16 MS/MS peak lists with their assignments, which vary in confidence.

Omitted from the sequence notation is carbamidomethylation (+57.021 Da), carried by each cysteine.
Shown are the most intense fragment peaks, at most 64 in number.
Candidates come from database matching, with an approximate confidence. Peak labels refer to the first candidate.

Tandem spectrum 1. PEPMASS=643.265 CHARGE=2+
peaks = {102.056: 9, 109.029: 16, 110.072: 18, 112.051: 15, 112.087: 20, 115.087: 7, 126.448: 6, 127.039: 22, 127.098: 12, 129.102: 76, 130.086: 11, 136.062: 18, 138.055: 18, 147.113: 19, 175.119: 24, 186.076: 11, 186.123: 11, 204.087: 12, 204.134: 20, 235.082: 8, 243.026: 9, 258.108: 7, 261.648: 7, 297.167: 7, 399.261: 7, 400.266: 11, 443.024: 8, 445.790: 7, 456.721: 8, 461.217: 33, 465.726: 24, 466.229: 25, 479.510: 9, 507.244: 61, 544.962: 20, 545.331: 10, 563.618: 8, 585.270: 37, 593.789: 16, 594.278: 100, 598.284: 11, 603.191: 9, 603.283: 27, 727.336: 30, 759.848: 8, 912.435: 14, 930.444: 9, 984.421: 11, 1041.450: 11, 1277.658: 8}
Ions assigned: none
Rank 1: not identified
Measured neutral mass: 1284.515 Da

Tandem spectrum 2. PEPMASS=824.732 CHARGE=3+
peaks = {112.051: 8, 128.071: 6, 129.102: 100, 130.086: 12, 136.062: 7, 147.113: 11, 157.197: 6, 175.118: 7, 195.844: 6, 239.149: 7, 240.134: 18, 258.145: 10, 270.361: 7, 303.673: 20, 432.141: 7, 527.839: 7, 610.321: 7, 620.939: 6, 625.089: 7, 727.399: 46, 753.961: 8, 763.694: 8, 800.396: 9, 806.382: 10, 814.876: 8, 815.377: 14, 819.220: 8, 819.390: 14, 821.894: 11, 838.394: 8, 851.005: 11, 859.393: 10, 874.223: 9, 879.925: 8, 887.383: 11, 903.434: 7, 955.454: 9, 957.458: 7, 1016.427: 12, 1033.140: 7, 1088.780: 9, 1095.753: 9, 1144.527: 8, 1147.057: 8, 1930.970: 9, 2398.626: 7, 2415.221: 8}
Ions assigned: none
Rank 1: no reliable match
Measured neutral mass: 2471.174 Da

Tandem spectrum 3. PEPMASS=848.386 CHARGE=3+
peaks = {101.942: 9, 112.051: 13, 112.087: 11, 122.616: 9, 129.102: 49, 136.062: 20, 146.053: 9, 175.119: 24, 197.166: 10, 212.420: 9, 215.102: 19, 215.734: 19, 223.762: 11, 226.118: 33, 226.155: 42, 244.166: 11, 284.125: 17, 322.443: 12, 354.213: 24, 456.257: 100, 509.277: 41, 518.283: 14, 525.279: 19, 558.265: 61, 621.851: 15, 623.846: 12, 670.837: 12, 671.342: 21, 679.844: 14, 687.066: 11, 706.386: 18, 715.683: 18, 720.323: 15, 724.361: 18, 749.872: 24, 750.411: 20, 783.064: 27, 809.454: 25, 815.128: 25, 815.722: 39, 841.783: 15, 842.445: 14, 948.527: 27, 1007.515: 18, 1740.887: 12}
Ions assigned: none
Rank 1: unknown
Measured neutral mass: 2542.136 Da

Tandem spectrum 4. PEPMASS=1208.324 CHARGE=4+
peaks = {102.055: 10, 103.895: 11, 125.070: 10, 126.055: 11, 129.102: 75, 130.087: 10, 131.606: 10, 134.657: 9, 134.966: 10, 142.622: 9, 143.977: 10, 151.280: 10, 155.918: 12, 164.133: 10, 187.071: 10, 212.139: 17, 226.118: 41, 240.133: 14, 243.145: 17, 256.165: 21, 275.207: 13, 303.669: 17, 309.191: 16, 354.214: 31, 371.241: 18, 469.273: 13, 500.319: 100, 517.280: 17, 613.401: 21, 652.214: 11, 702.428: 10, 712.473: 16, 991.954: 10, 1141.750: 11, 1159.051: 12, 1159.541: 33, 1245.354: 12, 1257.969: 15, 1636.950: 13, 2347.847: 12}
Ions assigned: none
Rank 1: no reliable match
Measured neutral mass: 4829.267 Da

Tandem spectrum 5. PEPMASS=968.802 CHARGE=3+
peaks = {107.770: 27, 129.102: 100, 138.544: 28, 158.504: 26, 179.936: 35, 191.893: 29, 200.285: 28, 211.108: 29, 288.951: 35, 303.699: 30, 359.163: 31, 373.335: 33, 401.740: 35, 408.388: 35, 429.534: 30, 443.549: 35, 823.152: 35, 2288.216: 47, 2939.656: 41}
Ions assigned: none
Rank 1: no reliable match
Measured neutral mass: 2903.384 Da

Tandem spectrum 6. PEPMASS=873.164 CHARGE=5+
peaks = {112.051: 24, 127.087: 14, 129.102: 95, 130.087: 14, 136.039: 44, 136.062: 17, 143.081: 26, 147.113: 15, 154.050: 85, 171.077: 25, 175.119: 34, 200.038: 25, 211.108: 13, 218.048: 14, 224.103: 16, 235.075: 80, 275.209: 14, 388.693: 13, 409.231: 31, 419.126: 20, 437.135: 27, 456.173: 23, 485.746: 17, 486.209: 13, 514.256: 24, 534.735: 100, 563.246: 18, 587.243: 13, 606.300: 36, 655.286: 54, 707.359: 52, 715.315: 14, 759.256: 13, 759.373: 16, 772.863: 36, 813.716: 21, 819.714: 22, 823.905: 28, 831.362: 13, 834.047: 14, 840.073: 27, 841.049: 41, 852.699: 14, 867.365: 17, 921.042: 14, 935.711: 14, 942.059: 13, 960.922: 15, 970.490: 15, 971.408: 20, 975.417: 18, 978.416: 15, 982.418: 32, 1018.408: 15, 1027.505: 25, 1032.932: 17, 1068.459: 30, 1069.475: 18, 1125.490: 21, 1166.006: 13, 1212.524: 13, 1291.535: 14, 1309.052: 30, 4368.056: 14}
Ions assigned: none
Rank 1: no peptide assigned
Measured neutral mass: 4360.784 Da

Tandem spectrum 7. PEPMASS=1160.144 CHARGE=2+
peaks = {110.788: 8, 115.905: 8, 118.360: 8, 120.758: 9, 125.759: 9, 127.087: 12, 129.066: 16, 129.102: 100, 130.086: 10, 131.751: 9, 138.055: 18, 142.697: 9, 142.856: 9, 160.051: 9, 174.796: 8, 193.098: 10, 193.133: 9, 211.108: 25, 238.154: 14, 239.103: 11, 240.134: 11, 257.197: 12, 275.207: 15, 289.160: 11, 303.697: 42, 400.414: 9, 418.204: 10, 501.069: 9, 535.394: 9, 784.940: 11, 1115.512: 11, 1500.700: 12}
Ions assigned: none
Rank 1: no confident match
Measured neutral mass: 2318.273 Da

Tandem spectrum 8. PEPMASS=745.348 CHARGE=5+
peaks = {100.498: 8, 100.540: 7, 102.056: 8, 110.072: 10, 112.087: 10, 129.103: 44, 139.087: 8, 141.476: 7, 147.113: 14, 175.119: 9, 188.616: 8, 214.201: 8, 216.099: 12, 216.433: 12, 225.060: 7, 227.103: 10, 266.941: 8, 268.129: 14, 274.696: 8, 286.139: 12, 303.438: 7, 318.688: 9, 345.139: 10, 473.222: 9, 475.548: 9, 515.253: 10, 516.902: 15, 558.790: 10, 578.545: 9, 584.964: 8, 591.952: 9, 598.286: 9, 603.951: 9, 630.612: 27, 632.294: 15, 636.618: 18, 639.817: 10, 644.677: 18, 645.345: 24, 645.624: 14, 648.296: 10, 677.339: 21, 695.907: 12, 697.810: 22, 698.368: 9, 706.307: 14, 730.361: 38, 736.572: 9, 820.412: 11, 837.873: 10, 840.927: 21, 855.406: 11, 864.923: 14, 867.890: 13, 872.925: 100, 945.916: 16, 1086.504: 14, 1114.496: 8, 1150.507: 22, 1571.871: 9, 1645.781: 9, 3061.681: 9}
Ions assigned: none
Rank 1: unidentified
Measured neutral mass: 3721.704 Da

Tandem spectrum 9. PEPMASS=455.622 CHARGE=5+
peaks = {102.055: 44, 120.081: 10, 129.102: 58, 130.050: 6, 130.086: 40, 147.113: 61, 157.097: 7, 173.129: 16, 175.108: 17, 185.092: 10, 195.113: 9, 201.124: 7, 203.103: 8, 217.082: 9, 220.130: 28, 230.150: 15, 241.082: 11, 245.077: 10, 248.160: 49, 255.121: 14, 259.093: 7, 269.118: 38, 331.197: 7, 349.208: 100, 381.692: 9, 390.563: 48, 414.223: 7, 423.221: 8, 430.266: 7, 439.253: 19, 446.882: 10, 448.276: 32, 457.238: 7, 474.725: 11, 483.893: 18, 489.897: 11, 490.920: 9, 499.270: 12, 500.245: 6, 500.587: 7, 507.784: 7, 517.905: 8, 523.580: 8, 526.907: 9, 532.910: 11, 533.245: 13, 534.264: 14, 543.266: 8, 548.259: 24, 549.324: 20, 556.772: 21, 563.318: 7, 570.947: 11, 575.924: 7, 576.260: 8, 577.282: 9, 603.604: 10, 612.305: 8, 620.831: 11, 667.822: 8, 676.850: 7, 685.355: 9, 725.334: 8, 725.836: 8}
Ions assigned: none
Rank 1: not identified
Measured neutral mass: 2273.074 Da

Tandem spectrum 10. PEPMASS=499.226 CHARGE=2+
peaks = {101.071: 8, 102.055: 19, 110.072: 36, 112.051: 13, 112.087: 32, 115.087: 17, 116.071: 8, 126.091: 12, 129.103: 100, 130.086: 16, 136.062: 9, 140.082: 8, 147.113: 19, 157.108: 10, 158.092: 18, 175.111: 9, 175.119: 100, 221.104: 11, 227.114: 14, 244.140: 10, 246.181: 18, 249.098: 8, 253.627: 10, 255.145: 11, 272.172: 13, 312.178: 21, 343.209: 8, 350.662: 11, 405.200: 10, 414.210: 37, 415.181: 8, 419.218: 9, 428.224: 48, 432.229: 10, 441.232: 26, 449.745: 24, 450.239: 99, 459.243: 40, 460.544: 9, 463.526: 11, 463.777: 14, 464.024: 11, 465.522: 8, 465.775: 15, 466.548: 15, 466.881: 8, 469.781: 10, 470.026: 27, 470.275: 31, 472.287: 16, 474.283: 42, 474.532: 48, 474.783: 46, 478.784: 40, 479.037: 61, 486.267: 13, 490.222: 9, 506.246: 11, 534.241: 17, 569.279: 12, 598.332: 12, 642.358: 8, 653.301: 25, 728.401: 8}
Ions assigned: y1 175.119; y1-18 157.108; y1-17 158.092; y2-98 244.140; y3-98 343.209; y6-98 728.401; y6-17(2+) 405.200; parent-98(2+) 450.239; parent-18(2+) 490.222; imm Q 101.071; imm E 102.055; imm R-17 112.087
Rank 1: (ac)-ETRQVS(ph)R
Estimated probability: 95%
Also possible: nothing close
Share of listed intensity explained: 24% | From protein: Tuberoinfundibular peptide of 39 residues (PTH2, Q96A98) | Position in protein: 2-8 | Taxon: Homo sapiens | Measured neutral mass: 996.437 Da | Residues the ladder does not order: E1-S6

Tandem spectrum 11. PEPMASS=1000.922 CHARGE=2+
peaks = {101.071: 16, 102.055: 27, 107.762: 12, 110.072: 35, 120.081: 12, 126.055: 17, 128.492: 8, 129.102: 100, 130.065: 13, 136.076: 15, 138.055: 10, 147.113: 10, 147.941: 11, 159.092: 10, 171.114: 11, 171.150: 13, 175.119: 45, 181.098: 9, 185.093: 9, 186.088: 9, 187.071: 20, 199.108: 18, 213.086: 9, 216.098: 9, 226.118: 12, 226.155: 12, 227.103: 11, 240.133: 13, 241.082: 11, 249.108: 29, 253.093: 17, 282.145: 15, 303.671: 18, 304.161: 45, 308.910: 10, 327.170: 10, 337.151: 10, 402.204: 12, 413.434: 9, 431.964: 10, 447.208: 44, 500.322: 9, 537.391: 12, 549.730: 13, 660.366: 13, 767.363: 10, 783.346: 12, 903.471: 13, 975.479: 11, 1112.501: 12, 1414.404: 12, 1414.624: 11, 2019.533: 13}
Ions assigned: none
Rank 1: no peptide assigned
Measured neutral mass: 1999.829 Da

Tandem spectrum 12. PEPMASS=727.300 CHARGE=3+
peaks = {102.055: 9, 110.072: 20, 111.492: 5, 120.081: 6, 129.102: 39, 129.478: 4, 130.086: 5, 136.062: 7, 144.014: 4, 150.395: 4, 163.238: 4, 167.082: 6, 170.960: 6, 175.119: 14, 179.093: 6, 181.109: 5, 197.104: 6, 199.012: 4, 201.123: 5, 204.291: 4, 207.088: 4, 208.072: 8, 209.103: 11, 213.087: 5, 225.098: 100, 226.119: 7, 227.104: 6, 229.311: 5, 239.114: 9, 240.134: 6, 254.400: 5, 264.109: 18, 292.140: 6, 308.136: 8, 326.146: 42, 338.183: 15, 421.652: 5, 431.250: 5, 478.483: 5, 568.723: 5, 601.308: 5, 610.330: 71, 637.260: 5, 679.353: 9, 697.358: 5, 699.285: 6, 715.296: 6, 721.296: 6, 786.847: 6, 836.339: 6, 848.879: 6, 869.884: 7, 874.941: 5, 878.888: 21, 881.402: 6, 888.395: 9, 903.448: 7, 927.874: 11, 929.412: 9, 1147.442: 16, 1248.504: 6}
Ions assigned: none
Rank 1: unassigned
Measured neutral mass: 2178.878 Da

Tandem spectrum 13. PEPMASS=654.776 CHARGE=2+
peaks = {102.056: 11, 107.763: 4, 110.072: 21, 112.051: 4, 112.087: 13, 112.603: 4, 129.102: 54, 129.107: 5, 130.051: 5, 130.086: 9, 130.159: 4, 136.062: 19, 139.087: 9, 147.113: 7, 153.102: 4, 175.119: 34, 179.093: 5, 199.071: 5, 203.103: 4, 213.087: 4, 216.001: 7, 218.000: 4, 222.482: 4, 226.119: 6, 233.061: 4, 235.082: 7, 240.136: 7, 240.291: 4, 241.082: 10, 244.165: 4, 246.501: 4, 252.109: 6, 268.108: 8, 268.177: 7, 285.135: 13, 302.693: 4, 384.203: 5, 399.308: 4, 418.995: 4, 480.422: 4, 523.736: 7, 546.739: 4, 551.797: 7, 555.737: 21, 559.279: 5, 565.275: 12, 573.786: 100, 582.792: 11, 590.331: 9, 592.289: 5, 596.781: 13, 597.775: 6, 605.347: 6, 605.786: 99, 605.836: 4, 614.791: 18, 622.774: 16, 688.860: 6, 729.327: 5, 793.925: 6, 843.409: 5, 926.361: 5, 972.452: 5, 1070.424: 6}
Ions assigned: none
Rank 1: unidentified
Measured neutral mass: 1307.537 Da

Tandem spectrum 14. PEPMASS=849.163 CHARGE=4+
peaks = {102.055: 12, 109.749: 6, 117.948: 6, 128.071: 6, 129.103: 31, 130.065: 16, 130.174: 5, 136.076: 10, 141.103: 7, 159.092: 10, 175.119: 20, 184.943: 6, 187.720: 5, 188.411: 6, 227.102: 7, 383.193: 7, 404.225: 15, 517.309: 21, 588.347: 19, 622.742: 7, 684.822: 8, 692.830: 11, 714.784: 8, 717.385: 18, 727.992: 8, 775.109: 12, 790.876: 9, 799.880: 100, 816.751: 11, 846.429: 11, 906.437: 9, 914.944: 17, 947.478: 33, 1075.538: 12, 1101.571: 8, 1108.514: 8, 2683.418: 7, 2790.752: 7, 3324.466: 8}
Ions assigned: none
Rank 1: unidentified
Measured neutral mass: 3392.623 Da

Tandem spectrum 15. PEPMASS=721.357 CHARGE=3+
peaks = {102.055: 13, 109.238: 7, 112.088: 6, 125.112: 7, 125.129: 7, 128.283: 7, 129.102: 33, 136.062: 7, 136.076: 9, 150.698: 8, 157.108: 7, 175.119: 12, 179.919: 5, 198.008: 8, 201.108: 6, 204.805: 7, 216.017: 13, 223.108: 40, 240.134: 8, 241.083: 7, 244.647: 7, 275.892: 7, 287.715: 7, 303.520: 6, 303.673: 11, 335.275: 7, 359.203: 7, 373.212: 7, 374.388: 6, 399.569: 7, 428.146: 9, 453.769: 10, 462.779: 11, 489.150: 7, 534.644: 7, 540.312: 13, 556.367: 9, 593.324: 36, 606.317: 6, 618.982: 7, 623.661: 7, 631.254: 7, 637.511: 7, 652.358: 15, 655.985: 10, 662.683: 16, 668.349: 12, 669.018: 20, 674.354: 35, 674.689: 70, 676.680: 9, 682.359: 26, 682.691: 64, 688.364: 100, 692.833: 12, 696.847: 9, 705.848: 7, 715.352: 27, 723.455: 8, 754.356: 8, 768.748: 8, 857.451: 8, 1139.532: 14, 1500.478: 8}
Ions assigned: none
Rank 1: no reliable match
Measured neutral mass: 2161.049 Da

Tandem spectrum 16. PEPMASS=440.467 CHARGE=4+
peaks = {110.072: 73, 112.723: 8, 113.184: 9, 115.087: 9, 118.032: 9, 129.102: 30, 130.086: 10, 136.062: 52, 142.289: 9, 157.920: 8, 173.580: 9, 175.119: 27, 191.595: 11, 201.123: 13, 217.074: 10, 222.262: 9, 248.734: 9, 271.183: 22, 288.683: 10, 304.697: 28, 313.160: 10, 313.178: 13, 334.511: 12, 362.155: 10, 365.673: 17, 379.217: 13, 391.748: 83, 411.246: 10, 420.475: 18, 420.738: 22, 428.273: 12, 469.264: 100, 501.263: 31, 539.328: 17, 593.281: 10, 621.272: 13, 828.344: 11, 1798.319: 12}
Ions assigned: y1 175.119; y3 428.273; y4(2+) 271.183; y6(2+) 379.217; y8(2+) 501.263; y8(3+) 334.511; b5 621.272; y3-17 411.246; y8-64(2+) 469.264; b3-98 313.160; a5 593.281; imm H 110.072
Rank 1: SRS(ph)PLHPM(ox)SEIPRR
Estimated probability: 70%
Also possible: S(ph)RSPLHPM(ox)SEIPRR, 30%
Too few site-determining ions to place the modification firmly.
From protein: E3 ubiquitin-protein ligase RLIM (RLIM, Q9NVW2) | Position in protein: 228-241 | Taxon: Homo sapiens | Measured neutral mass: 1757.839 Da

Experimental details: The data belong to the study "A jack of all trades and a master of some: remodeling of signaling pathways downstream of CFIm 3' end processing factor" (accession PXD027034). This one is from Homo sapiens. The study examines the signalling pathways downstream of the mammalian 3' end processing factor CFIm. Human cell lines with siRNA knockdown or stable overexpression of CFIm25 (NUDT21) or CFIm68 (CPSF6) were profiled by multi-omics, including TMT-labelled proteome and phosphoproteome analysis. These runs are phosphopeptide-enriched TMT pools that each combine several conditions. Acquisition instrument: Q Exactive HF.